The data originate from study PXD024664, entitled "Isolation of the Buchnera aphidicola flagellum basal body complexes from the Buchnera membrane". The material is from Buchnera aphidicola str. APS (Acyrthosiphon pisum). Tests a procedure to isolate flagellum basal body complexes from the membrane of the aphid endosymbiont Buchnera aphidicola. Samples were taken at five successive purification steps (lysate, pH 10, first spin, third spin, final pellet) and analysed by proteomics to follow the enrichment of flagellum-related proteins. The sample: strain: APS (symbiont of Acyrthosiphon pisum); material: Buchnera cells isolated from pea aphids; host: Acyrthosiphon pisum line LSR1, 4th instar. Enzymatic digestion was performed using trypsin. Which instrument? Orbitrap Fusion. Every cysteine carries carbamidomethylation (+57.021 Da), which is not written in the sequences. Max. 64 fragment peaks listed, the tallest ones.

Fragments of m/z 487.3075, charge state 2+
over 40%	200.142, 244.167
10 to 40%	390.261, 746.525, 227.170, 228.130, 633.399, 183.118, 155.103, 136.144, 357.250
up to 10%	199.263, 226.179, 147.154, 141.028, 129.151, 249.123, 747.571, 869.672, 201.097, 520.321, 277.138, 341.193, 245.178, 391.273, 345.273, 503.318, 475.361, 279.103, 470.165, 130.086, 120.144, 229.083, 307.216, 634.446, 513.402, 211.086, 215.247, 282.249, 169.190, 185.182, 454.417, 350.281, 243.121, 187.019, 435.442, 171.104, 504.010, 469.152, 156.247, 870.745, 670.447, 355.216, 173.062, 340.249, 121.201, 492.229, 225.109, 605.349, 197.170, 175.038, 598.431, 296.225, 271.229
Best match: NIILYIPK
Est. probability: 0.99
Mass error: -0.4 ppm
Explained intensity: 43%
Backbone bonds with an ion: 5 of 7
Source protein: Protein translocase subunit SecA (secA, P57297)
Position in protein: 687-694
Neutral mass: 972.600 Da
Residues whose order the peaks leave open: N1-I2, P7-K8
Fragment assignments: 130.086 is y1-17, 200.142 is a2, 228.130 is b2, 244.167 is y2, 357.250 is y3, 503.318 is IILY internal, 520.321 is y4, 633.399 is y5